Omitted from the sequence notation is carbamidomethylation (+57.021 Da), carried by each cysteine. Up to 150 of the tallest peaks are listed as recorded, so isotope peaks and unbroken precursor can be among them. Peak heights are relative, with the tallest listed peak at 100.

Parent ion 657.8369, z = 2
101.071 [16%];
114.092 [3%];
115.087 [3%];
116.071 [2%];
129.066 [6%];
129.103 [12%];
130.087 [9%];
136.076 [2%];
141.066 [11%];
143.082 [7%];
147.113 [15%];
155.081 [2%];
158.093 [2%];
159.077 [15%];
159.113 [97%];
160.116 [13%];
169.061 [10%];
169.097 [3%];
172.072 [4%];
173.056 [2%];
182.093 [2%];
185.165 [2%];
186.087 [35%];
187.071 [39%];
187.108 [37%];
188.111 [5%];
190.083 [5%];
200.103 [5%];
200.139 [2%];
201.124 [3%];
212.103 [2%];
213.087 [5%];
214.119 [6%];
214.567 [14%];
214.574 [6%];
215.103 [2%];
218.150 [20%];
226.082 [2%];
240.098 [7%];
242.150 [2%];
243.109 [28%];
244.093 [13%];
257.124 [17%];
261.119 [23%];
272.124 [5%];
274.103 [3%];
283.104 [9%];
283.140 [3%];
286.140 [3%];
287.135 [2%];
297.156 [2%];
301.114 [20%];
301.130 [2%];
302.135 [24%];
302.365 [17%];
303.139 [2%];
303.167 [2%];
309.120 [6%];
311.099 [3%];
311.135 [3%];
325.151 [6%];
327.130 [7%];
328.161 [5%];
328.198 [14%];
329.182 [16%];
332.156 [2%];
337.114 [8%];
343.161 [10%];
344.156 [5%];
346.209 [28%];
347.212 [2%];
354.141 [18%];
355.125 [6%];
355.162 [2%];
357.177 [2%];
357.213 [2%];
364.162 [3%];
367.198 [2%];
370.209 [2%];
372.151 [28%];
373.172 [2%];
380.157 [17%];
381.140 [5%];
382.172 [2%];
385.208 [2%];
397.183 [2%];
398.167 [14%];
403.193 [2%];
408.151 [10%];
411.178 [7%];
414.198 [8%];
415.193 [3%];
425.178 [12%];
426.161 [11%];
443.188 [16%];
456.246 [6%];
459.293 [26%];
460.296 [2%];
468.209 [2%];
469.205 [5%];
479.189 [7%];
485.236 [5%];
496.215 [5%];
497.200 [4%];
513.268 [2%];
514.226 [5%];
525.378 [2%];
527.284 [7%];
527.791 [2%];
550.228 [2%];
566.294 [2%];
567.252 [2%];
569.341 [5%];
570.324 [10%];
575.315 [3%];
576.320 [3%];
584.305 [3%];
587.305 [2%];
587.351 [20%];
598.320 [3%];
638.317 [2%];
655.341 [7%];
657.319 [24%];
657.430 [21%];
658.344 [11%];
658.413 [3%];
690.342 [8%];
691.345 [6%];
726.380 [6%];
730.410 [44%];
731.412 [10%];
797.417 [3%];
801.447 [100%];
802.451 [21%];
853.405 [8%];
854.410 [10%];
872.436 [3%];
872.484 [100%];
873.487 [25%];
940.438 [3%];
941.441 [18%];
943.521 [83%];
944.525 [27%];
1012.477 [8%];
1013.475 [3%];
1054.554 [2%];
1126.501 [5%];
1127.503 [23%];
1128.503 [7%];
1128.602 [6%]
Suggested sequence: ADGQAAAE(me)QIQAK
Assignment confidence: probable, 90%
Elemental formula: C54H91N17O21
Calculated mass: 1313.6575 Da
Matched intensity: 62%
Bond coverage: 11 of 12
Residues whose order the peaks leave open: A1-D2
Peak identities: 147.113 y1; 218.150 y2; 346.209 y3; 459.293 y4; 587.351 y5; 730.410 y6; 801.447 y7; 872.484 y8; 943.521 y9; 1128.602 y11; 187.071 b2; 244.093 b3; 372.151 b4; 443.188 b5; 514.226 b6; 129.103 y1-H2O; 130.087 y1-NH3; 200.139 y2-H2O; 201.124 y2-NH3; 328.198 y3-H2O; 329.182 y3-NH3; 570.324 y5-NH3; 1054.554 y10-NH3; 527.284 y10-H2O^2; 169.061 b2-H2O; 226.082 b3-H2O; 354.141 b4-H2O; 355.125 b4-NH3; 425.178 b5-H2O; 426.161 b5-NH3; 496.215 b6-H2O; 497.200 b6-NH3; 567.252 b7-H2O; 159.077 a2; 344.156 a4; 415.193 a5; 115.087 int(AA-CO); 143.082 int(AA); 158.093 int(GQ-CO); 173.056 int(DG); 186.087 int(GQ); 187.108 int(AE(me)-CO); 200.103 int(QA); 214.119 int(AAA); 215.103 int(AE(me)); 242.150 int(QI); 257.124 int(GQA); 272.124 int(E(me)Q); 286.140 int(AAE(me)); 301.114 int(DGQ); 325.151 int(AE(me)Q-H2O); 328.161 int(GQAA); 343.161 int(AE(me)Q); 357.177 int(AAAE(me)); 367.198 int(E(me)QI-H2O); 370.209 int(QIQ); 385.208 int(E(me)QI); 414.198 int(AAE(me)Q); 456.246 int(AE(me)QI); 513.268 int(E(me)QIQ); 101.071 imm Q; 188.111 int(AE(me)-CO)+i; 347.212 y3+i; 460.296 y4+i; 527.791 y10-H2O^2+i; 731.412 y6+i; 802.451 y7+i; 873.487 y8+i; 944.525 y9+i

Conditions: The specimen is from Legionella pneumophila. The peptides result from digestion with trypsin. Fragmentation by HCD; spectra measured on Q Exactive.